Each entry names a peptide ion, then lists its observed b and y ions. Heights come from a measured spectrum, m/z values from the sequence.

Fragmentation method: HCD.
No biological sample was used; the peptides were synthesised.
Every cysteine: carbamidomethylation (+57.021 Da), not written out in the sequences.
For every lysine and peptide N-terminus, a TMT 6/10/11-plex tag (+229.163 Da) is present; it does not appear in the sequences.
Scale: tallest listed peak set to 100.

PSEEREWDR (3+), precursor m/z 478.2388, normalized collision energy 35
"175.119","100" = y1
"290.146","6" = y2
"381.188","21" = y5²⁺
"414.255","14" = b2
"414.724","12" = b5²⁺
"445.709","84" = y6²⁺
"476.225","17" = y3
"479.246","14" = b6²⁺
"543.298","42" = b3
"553.747","3" = y8²⁺
"605.268","12" = y4
"629.799","61" = b8²⁺
"672.340","8" = b4

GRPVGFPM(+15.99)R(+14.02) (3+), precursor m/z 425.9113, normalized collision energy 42
"189.135","100" = y1
"217.115","1" = y3²⁺
"222.150","32" = b2²⁺
"270.676","3" = b3²⁺
"287.192","18" = b1
"320.211","3" = b4²⁺
"348.721","31" = b5²⁺
"422.256","35" = b6²⁺
"433.223","3" = y3
"443.293","6" = b2
"470.782","10" = b7²⁺
"696.435","7" = b5
"843.504","4" = b6

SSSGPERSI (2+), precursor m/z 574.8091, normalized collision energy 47
"132.102","8" = y1
"219.134","10" = y2
"317.202","18" = b1
"375.235","19" = y3
"404.234","17" = b2
"465.746","6" = b7²⁺
"491.266","27" = b3
"509.262","5" = b8²⁺
"548.288","100" = b4
"601.330","4" = y5
"645.341","4" = b5
"658.352","8" = y6
"745.384","4" = y7
"774.383","22" = b6
"832.416","10" = y8

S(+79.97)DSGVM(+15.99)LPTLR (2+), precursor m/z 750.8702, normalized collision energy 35
"175.119","100" = y1
"288.203","17" = y2
"389.251","4" = y3
"397.169","33" = b1
"486.303","77" = y4
"512.195","60" = b2
"599.228","8" = b3
"599.388","26" = y5
"656.249","6" = b4
"746.423","8" = y6
"755.317","30" = b5
"902.353","16" = b6
"902.513","7" = y8
"989.545","29" = y9
"1015.437","10" = b7
"1104.572","9" = y10

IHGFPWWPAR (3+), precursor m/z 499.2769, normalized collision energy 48
"172.108","2" = y3²⁺
"175.119","63" = y1
"240.660","84" = b2²⁺
"246.156","7" = y2
"269.171","20" = b3²⁺
"342.705","1" = b4²⁺
"343.209","60" = y3
"343.254","100" = b1
"480.313","29" = b2
"529.288","29" = y4
"537.335","47" = b3
"684.403","9" = b4
"715.367","11" = y5
"812.420","6" = y6

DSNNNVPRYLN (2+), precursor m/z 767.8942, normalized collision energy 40
"133.061","12" = y1
"345.197","100" = b1
"432.229","19" = b2
"546.272","20" = b3
"563.794","20" = b8²⁺
"645.325","31" = b9²⁺
"660.315","52" = b4
"662.362","26" = y5
"701.867","6" = b10²⁺
"761.430","7" = y6
"774.358","88" = b5
"873.426","34" = b6
"875.473","5" = y7
"989.516","5" = y8
"1190.591","21" = y10

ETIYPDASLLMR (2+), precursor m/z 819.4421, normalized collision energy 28
"175.119","23" = y1
"306.159","5" = y2
"359.213","37" = b1
"460.260","24" = b2
"573.345","39" = b3
"690.397","100" = y6
"736.408","54" = b4
"805.424","3" = y7
"902.476","46" = y8
"948.488","75" = b6
"1019.525","4" = b7
"1065.540","32" = y9
"1106.557","7" = b8
"1178.624","12" = y10
"1219.641","10" = b9
"1279.672","28" = y11
"1332.725","7" = b10
"1463.765","8" = b11

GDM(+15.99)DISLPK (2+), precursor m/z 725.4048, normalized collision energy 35
"287.192","5" = b1
"376.276","10" = y1
"402.219","30" = b2
"473.328","100" = y2
"586.413","10" = y3
"664.281","10" = b4
"673.445","15" = y4
"777.365","3" = b5
"786.529","15" = y5
"864.397","5" = b6
"901.556","4" = y6
"977.481","4" = b7

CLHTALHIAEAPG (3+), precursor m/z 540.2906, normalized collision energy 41
"173.092","100" = y2
"244.129","6" = y3
"320.676","8" = b3²⁺
"371.199","20" = b4²⁺
"390.201","10" = b1
"406.718","47" = b5²⁺
"463.260","29" = b6²⁺
"503.285","10" = b2
"531.789","43" = b7²⁺
"588.331","7" = b8²⁺
"623.850","5" = b9²⁺
"640.344","10" = b3
"688.371","1" = b10²⁺
"741.392","9" = b4
"812.429","26" = b5
"925.513","44" = b6

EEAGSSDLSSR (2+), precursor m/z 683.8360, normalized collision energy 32
"175.119","20" = y1
"262.151","4" = y2
"349.183","3" = y3
"359.213","22" = b1
"462.267","100" = y4
"488.255","22" = b2
"559.292","12" = b3
"577.294","3" = y5
"616.314","5" = b4
"703.346","5" = b5
"751.358","3" = y7
"790.378","5" = b6
"808.380","11" = y8
"879.417","18" = y9
"905.405","89" = b7
"1008.459","14" = y10
"1018.489","12" = b8
"1105.521","5" = b9
"1192.553","3" = b10

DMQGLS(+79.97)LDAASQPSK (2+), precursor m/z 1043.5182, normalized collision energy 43
"345.197","70" = b1
"376.276","40" = y1
"463.308","13" = y2
"476.238","29" = b2
"560.361","100" = y3
"604.296","38" = b3
"661.318","34" = b4
"688.419","6" = y4
"774.402","15" = b5
"775.451","13" = y5
"846.488","6" = y6
"917.525","11" = y7

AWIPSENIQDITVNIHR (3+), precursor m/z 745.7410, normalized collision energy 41
"175.119","24" = y1
"301.207","30" = b1
"312.178","8" = y2
"425.262","5" = y3
"487.287","87" = b2
"539.305","13" = y4
"600.371","100" = b3
"638.373","10" = y5
"697.423","1" = b4
"739.421","20" = y6
"784.456","8" = b5
"852.505","16" = y7
"913.498","11" = b6
"967.532","16" = y8
"1027.541","12" = b7
"1095.591","10" = y9
"1208.675","1" = y10

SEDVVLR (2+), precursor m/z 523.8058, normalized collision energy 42
"175.119","80" = y1
"288.203","6" = y2
"317.202","6" = b1
"387.271","5" = y3
"446.245","10" = b2
"486.340","42" = y4
"561.272","100" = b3
"601.367","9" = y5
"660.340","66" = b4
"730.409","4" = y6
"759.409","32" = b5

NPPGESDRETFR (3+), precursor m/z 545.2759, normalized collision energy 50
"175.119","42" = y1
"322.187","7" = y2
"344.213","100" = b1
"354.693","7" = y5²⁺
"423.235","12" = y3
"441.266","10" = b2
"455.723","3" = y7²⁺
"541.775","1" = b8²⁺
"548.755","2" = y9²⁺
"552.278","15" = y4
"595.340","7" = b4
"597.281","7" = y10²⁺
"645.807","3" = y11²⁺
"724.383","2" = b5
"926.442","2" = b7